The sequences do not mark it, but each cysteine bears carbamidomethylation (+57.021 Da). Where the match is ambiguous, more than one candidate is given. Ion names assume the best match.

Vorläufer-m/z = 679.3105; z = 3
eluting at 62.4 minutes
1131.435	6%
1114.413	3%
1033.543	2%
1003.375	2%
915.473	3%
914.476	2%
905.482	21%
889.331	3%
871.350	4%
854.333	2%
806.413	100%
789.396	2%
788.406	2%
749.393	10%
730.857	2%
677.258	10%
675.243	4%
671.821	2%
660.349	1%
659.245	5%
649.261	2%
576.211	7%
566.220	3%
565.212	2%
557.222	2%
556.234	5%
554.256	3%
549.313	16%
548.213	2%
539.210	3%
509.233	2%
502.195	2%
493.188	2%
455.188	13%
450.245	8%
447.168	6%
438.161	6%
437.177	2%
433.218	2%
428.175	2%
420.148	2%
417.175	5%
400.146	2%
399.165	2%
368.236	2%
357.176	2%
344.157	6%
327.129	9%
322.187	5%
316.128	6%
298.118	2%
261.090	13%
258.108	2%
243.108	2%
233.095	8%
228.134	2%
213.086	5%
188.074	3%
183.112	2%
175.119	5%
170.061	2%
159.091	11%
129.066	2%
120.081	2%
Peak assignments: {"175.119": "y_1", "322.187": "y_2", "450.245": "y_3", "549.313": "y_4", "749.393": "y_6", "806.413": "y_7", "905.482": "y_8", "1033.543": "y_9", "730.857": "y_13^2", "261.090": "b_2", "447.168": "b_3", "576.211": "b_4", "677.258": "b_5", "889.331": "b_7", "1003.375": "b_8", "1131.435": "b_9", "433.218": "y_3-17", "660.349": "y_5-18", "788.406": "y_7-18", "671.821": "y_12-17^2", "659.245": "b_5-18", "1114.413": "b_9-17", "233.095": "a_2", "548.213": "a_4", "649.261": "a_5", "129.066": "int(GA)", "213.086": "int(PD)", "228.134": "int(QV)", "243.108": "int(NQ)", "258.108": "int(GAE)", "298.118": "int(EW-18)", "316.128": "int(EW)", "327.129": "int(PDN)", "357.176": "int(EVQ)", "399.165": "int(WET-18)", "417.175": "int(WET)", "428.175": "int(TPDN)", "455.188": "int(PDNQ)", "554.256": "int(PDNQV)", "120.081": "Imm-F", "159.091": "Imm-W"}
Proposed sequence: MEWETPDNQVGAEVQFR
How sure: almost certain
Calculated monoisotopic mass: 2034.9105 Da; Precursor mass error: -0.4 ppm; Intensity explained: 83%; Backbone bonds with an ion: 13 of 16; Source protein: Interleukin-12 receptor subunit beta-1 (IL12RB1, P42701); Position in protein: 157-173; Protein's organism: Homo sapiens; Neutral mass: 2034.910 Da

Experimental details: Organism of origin: Homo sapiens. Peptides were generated by digestion with trypsin. Fragmentation: HCD.